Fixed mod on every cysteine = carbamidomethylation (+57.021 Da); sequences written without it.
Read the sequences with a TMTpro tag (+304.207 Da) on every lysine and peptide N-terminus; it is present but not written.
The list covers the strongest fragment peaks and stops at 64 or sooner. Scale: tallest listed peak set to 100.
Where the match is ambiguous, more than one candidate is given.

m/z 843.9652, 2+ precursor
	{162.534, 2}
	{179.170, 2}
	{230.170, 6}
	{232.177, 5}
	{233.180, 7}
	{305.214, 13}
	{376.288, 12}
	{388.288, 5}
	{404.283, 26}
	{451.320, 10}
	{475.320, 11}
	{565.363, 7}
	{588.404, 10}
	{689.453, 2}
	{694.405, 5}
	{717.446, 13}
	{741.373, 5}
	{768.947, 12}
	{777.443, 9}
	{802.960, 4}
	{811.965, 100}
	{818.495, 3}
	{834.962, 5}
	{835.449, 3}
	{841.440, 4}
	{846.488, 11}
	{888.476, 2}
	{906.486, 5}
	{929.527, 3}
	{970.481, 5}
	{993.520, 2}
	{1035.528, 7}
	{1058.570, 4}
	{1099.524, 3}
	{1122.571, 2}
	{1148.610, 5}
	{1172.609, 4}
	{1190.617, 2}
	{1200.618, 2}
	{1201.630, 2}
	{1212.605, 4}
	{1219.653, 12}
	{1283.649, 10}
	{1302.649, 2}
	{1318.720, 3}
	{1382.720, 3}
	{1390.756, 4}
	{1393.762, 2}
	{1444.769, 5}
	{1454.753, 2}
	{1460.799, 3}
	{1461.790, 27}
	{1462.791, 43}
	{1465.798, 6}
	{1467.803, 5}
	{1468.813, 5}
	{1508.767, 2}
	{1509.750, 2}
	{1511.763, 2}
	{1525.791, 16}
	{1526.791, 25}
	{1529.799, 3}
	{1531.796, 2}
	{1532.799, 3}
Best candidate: VALEEM[Oxidation]ENK
Confidence: confident, 99%
PTMs: oxidation on M6
Calculated mass: 1685.9155 Da
Mass error: +0.2 ppm
Bond coverage: 8 of 8
Taxon: Mus musculus
Neutral mass: 1685.916 Da
Residues whose order the peaks leave open: none
Ions assigned:
811.965 → p-CH4SO^2+
404.283 → b1
717.446 → b4
305.214 → cleaved tag
1219.653 → y8-CH4SO
376.288 → a1
846.488 → b5
475.320 → b2
1283.649 → y8
588.404 → b3
451.320 → y1
777.443 → y4-CH4SO
565.363 → y2
1035.528 → y6-CH4SO
694.405 → y3
1148.610 → y7-CH4SO
906.486 → y5-CH4SO
834.962 → p-H2O^2+
970.481 → y5
1058.570 → b7-CH4SO
1172.609 → b8-CH4SO
1212.605 → y7
841.440 → y4
1099.524 → y6
835.449 → p-NH3^2+
929.527 → b6-CH4SO
818.495 → a5
689.453 → a4
993.520 → b6
1122.571 → b7

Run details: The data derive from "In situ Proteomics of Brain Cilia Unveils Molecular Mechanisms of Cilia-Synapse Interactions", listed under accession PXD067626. Sample species: Mus musculus. Recorded for this sample: extract: streptavidin-enriched biotinylated proteins; fraction: fraction 4. The digest was prepared with trypsin. Ions fragmented via HCD.